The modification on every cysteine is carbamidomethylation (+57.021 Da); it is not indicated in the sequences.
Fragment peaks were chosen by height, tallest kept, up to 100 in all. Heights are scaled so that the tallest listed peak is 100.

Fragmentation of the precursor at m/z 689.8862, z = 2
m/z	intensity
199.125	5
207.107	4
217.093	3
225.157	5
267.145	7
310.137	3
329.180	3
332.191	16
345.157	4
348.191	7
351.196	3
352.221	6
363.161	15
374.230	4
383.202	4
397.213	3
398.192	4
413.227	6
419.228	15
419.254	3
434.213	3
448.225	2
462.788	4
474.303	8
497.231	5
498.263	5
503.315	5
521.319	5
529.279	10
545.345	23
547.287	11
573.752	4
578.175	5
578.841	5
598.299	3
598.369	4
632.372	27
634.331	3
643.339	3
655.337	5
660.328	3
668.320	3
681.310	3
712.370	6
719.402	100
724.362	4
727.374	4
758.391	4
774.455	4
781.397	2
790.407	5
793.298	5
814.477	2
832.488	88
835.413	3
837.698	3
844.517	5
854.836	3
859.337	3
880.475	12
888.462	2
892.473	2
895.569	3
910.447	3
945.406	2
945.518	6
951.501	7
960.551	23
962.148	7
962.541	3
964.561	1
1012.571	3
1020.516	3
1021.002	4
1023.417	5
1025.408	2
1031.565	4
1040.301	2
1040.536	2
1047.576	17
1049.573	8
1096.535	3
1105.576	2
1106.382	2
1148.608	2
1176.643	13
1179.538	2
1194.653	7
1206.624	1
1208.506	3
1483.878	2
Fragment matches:
b(3)	329.180
y(4)	474.303
b(5)-H2O	529.279
y(5)	545.345
b(5)	547.287
y(7)	832.488
y(8)-NH3	962.541
Assignment: IQSAFRMAKAQK - 80% or something unlisted - 20%

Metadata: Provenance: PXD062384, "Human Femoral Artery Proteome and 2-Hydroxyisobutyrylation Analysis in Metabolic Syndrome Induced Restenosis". Sample: Homo sapiens. The digest was prepared with trypsin. These spectra were measured on timsTOF Pro. Processing: isotope clusters collapsed and converted to charge 1; other peaks left as measured.